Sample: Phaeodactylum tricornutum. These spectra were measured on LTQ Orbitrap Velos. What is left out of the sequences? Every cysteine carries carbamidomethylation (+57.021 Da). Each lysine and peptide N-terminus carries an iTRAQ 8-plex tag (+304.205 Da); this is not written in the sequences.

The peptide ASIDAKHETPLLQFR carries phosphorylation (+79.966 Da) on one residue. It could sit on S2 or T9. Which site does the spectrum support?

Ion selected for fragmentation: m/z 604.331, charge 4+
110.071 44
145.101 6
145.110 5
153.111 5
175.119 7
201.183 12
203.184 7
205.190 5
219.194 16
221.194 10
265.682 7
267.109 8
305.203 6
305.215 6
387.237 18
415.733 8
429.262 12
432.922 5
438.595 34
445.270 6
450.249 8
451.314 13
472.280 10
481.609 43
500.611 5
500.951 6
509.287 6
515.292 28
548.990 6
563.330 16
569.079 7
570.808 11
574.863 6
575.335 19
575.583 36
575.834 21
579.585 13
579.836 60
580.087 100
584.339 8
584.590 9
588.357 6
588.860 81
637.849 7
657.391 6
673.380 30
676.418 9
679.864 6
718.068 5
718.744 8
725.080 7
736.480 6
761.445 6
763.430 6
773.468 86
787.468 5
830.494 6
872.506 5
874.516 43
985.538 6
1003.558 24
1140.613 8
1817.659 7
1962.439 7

The position is S2, as in AS[Phospho]IDAKHETPLLQFR. Ion(s) y9++ at 570.808, y7 at 874.516 and y8 at 1003.558: match for S2, no match for T9.

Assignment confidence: 99%
Marked peaks: 580.087 precursor-H3PO4++++ isotope, 773.468 y6, 588.860 b6-H3PO4++, 579.836 precursor-H3PO4++++, 110.071 imm(H), 874.516 y7, 673.380 b4-H3PO4, 1003.558 y8, 387.237 y6++, 563.330 y4, 570.808 y9++, 676.418 y5, 267.109 int(HE), 1140.613 y9, 450.249 y3, 175.119 y1, 637.849 b6++, 445.270 b2-H3PO4, 657.391 b7-H3PO4++, 985.538 y8-H2O, 305.215 intact tag